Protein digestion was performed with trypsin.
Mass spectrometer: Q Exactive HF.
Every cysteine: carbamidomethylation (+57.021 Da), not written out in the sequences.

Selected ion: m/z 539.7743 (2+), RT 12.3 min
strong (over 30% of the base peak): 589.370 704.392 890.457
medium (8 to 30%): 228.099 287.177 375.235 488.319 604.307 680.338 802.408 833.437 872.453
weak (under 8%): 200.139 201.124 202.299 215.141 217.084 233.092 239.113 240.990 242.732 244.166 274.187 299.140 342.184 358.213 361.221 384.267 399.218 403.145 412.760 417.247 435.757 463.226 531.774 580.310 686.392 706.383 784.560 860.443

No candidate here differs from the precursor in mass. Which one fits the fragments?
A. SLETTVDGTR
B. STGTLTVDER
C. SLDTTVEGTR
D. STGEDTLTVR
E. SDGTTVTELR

D = STGEDTLTVR. The counts of b and y ions that match are 1 for A, 2 for B, 1 for C, 7 for D and 1 for E.

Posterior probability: 99%
Ions assigned:
890.46 y8
589.37 y5
704.39 y6
375.24 y3
833.44 y7
488.32 y4
228.10 b3-H2O
872.45 y8-H2O
274.19 y2
403.15 int(TGED)
201.12 int(TV)
217.08 int(DT)
358.21 y3-NH3
215.14 int(TL)